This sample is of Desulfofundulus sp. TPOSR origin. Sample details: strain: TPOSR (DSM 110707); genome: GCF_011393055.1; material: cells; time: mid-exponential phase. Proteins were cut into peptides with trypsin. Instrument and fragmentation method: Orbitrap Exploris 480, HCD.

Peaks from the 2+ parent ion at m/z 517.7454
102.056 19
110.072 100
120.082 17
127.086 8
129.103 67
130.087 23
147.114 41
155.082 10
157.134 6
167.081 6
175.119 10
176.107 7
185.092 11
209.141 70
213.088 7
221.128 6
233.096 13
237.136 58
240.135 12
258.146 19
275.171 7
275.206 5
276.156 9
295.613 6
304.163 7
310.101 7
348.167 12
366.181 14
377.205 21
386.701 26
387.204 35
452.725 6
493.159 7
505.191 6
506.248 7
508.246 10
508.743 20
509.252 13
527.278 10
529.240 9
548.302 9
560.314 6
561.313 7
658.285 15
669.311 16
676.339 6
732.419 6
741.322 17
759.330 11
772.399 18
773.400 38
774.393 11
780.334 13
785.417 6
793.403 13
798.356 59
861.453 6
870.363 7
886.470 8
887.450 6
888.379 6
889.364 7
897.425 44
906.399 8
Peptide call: HVEYETEK
Reliability: 0.99
Molecular formula: C45H67N11O17
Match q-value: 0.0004
Protein match: Elongation factor Tu (tuf, A0A1M6M036)
Measured neutral mass: 1033.476 Da
Specificity: one end was not made by the enzyme
Annotated peaks:
m/z 102.056: imm. E
m/z 110.072: imm. H
m/z 129.103: y1-H2O
m/z 130.087: y1-NH3
m/z 147.114: y1
m/z 209.141: a2
m/z 237.136: b2
m/z 258.146: y2-H2O
m/z 276.156: y2
m/z 348.167: b3-H2O
m/z 366.181: b3
m/z 377.205: y3
m/z 506.248: y4
m/z 508.743: prec-H2O^2+
m/z 529.240: b4
m/z 658.285: b5
m/z 669.311: y5
m/z 741.322: b6-H2O
m/z 759.330: b6
m/z 798.356: y6
m/z 870.363: b7-H2O
m/z 888.379: b7
m/z 897.425: y7